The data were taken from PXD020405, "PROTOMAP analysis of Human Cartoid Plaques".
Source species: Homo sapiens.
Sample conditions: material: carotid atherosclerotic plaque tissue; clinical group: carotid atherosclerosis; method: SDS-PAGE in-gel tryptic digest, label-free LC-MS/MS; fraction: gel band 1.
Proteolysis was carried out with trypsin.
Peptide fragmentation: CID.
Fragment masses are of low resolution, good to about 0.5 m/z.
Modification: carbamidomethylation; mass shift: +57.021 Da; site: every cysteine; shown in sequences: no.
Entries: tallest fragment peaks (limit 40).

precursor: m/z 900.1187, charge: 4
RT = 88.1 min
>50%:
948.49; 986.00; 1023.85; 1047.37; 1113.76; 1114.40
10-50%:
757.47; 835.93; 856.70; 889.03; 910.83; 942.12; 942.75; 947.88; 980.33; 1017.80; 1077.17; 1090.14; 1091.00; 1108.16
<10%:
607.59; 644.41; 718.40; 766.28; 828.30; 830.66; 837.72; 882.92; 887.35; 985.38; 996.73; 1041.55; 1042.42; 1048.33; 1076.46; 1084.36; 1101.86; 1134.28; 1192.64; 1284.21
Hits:
1. CVAEALLCNGQDDCGDSSDERGCHINECLSR [0.90]
Calculated mass: 3596.4443 Da
Intensity explained: 25%
Bonds covered: 8 of 30
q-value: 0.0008
From protein: Prolow-density lipoprotein receptor-related protein 1 (LRP1, Q07954)
Location: 2917-2947
Protein's organism: Homo sapiens
Order not shown by the fragments: C1-V2, A3-L6, C8-N9, G10-D12, G15-D16, S17-R31
Labelled peaks:
m/z 607.59: y15+++
m/z 644.41: b6+
m/z 757.47: b7+
m/z 856.70: y22+++
m/z 910.83: y15++
m/z 947.88: y24+++
m/z 996.73: y17++
m/z 1076.46: y18++
m/z 1090.14: b20-H2O++ or y28+++
m/z 1113.76: y29+++
m/z 1134.28: y19++
m/z 1284.21: y22++